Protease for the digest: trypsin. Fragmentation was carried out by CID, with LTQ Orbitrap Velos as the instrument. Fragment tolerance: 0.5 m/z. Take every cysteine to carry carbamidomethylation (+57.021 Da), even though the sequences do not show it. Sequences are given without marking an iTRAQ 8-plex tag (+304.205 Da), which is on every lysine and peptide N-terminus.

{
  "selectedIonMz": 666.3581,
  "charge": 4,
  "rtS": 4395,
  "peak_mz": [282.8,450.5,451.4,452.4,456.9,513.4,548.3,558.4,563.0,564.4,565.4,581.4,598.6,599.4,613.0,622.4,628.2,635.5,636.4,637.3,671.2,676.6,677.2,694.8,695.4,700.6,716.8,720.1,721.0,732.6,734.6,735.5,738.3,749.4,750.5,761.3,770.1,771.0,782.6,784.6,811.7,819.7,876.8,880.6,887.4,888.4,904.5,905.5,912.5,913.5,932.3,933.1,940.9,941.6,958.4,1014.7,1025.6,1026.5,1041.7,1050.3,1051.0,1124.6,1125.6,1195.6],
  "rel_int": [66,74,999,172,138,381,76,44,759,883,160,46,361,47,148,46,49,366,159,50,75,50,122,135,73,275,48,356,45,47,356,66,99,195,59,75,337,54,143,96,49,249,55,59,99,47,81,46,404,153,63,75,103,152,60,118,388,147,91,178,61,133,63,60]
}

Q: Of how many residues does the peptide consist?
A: Length: 18 residues.

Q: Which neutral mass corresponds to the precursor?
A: 2661.403 Da = 4 × (m/z − 1.00728).

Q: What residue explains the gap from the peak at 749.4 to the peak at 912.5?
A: The spacing of 163.1 matches tyrosine (Y), whose residue mass is 163.1.

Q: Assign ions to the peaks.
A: 451.4 (y1), 564.4 (y2), 282.8 (y2(2+)), 635.5 (y3), 782.6 (y4), 548.3 (y7(2+)), 613.0 (y8(2+)), 677.2 (y9(2+)), 734.6 (y10(2+)), 770.1 (y11(2+)), 819.7 (y12(2+)), 749.4 (b4), 912.5 (b5), 456.9 (b5(2+)), 1025.6 (b6), 513.4 (b6(2+)), 1124.6 (b7), 563.0 (b7(2+)), 1195.6 (b8), 598.6 (b8(2+)), 720.1 (b10(2+)), 784.6 (b11(2+)), 940.9 (b14(2+)), 1050.3 (b16(2+)), 452.4 (y1 isotope), 565.4 (y2 isotope), 750.5 (b4 isotope), 913.5 (b5 isotope), 1026.5 (b6 isotope), 1125.6 (b7 isotope)

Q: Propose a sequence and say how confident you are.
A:
1. ESDIYIVANEEGQQFALK (99%)

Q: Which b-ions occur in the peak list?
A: b4, b5, b6, b7, b8, b10, b11, b14 and b16.

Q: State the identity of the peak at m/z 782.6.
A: The ion at m/z 782.6 is y4, corresponding to the last 4 residues (FALK), charge 1+.